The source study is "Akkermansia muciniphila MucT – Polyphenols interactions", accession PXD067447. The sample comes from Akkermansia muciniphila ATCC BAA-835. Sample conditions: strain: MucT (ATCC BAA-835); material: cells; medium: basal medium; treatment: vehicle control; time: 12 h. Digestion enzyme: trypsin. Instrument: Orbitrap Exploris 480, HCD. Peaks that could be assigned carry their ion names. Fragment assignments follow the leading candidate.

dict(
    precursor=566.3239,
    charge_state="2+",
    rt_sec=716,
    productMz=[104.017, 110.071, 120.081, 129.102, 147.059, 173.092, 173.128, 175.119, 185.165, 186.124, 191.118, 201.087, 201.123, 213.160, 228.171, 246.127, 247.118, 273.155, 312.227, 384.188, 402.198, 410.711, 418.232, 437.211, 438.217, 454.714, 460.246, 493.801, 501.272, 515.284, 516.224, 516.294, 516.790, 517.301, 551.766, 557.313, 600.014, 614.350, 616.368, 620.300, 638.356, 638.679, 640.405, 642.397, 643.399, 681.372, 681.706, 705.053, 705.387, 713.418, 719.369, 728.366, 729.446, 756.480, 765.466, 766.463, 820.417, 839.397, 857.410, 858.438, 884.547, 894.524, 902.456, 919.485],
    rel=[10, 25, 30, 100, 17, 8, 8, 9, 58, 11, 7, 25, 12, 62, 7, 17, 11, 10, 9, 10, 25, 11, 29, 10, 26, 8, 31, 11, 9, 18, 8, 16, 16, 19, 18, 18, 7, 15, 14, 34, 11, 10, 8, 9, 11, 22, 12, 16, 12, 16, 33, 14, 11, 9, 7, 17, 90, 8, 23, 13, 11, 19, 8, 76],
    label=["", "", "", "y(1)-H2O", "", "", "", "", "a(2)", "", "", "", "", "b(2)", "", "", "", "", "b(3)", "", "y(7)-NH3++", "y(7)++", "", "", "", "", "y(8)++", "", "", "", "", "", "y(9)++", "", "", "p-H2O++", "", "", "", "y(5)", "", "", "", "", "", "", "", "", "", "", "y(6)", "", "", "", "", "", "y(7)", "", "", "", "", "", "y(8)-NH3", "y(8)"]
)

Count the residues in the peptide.
Number of residues: 10.

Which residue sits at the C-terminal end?
Lysine (K)

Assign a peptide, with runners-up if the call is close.
VLVTVSDRDK
Match confidence: firm, 99%
Further peaks fit a co-eluting peptide: SGKEIVVKAEA, charge 2, m/z 565.82; its peaks: b(3) 273.16, y(4) 418.23, b(5) 515.28, y(5) 517.30, b(6) 614.35, y(6) 616.37, b(7) 713.42, y(7) 729.45